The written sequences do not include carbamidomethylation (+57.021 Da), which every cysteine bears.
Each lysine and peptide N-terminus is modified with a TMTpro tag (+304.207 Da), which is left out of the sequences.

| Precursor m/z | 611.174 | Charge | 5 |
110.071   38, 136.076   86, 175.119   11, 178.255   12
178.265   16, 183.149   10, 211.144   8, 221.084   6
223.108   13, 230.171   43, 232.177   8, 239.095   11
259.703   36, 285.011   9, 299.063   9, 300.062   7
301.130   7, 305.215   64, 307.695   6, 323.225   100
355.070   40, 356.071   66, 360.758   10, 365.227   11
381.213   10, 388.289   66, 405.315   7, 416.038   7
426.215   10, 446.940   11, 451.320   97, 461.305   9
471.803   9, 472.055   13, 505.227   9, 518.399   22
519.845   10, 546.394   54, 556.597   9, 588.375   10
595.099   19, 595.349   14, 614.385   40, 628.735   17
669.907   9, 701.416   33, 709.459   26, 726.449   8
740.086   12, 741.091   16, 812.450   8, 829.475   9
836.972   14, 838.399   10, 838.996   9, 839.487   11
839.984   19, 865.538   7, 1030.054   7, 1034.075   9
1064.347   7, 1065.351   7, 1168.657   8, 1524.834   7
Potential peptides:
#1 KIYHTSIKPLEQSYK (confidence 0.99)
Mods: only the fixed ones | Formula: C117[13C]28H235N25[15N]8O36 | Calculated monoisotopic mass: 3050.8275 Da | Protein's organism: Mus musculus | Precursor neutral mass: 3050.834 Da | Residues the ladder does not order: K1-S6, P9-E11
Identified fragments: 451.32 y1, 614.39 y2, 307.70 y2^2+, 701.42 y3, 829.48 y4, 1168.66 y7, 669.91 b6^2+, 446.94 b6^3+, 726.45 b7^2+, 628.74 b8^3+, 812.45 y4-17, 110.07 imm. H, 136.08 imm. Y, 305.22 whole tag

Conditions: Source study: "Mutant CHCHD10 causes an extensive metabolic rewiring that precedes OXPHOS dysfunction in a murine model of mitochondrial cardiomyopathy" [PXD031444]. The sample originates from Mus musculus. Proteins were digested with trypsin. Peptides were fragmented with HCD and the spectra were recorded on Orbitrap Fusion Lumos.